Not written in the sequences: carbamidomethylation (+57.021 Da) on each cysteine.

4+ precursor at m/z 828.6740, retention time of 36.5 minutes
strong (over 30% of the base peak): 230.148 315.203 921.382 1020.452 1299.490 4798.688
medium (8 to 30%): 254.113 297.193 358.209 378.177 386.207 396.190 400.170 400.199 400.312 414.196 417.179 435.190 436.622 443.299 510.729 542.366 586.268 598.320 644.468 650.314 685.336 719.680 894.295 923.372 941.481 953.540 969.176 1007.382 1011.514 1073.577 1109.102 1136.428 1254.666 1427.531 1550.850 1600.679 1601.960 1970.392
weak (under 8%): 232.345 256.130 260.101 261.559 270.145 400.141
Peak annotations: y3+ +PAK at 315.203 | y4+ +K at 443.299 | y5+ +V at 542.366 | y9+ at 953.540 | y12+ +TEA at 1254.666 | y15+ +PAK at 1550.850 | b4+ at 435.190 | b9+ at 921.382 | b10+ +V at 1020.452 | y3-H2O+ at 297.193 | b3-H2O+ at 270.145 | b4-H2O+ at 417.179 | internal PSA at 256.130 | internal QADV at 414.196 | internal PSACAV at 586.268 | internal PAKTEA at 598.320
Interpretation: LSSM[Oxidation]PSACAVVSAAPSSAAPAKTEAPQADVKPAK (0.90)
Formula: C140H235N39O49S2; Backbone bonds with an ion: 9 of 33; Species: Schistosoma mansoni; Measured neutral mass: 3310.667 Da

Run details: Organism of origin: Schistosoma mansoni. Experimental condition: material: esophageal fragment; time: adult, 45 days after mouse infection. The enzyme used for digestion was trypsin.